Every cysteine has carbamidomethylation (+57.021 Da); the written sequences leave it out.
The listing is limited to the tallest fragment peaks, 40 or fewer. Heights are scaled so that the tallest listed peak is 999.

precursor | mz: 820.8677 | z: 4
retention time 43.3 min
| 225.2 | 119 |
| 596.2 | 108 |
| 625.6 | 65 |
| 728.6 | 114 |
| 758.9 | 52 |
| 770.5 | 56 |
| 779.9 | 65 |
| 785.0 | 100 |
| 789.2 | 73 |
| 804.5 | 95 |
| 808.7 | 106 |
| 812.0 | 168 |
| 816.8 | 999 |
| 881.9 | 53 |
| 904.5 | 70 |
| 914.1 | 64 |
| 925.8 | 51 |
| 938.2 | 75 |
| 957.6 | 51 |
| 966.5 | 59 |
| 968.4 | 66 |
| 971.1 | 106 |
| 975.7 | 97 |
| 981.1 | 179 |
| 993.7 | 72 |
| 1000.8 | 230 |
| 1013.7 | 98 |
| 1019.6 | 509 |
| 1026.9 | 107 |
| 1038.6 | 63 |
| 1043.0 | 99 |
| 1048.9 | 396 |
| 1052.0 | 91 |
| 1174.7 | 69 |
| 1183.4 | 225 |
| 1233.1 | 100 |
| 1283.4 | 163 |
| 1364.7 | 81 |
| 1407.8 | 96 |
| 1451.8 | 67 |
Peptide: HSGPSSYTVGTMSDRFDCHYCRQPLHGK, 99%
PTMs: only the fixed ones; Elemental formula: C138H206N44O44S3; Calculated mass: 3279.4397 Da; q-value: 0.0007; Protein: Four and a half LIM domains protein 1 (FHL1, A0A6J0V5X6); Residues: 6-33; Organism: Pogona vitticeps; Measured neutral mass: 3279.442 Da; Residues the ladder does not order: G10-M12, S13-D14, R15-D17, H19-L25, H26-K28
Fragment ions:
| m/z | ion |
|---|---|
| 728.6 | y11^2+ |
| 625.6 | y14^3+ |
| 1038.6 | y16^2+ |
| 1183.4 | y19^2+ |
| 1233.1 | y20^2+ |
| 1283.4 | y21^2+ |
| 1364.7 | y22^2+ |
| 1451.8 | y24^2+ |
| 968.4 | y24^3+ |
| 1000.8 | y25^3+ |
| 1019.6 | y26^3+ |
| 1048.9 | y27^3+ |
| 225.2 | b2 |
| 993.7 | b18^2+ |
| 981.1 | b25^3+ |
| 1013.7 | y26-H2O^3+ |
| 1407.8 | b14 or y23^2+ |

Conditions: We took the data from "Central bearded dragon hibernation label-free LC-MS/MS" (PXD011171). Sample organism: Pogona vitticeps. Proteolysis: trypsin. Note that the instrument was Orbitrap Fusion Lumos. Fragment masses are of low resolution, good to about 0.5 m/z.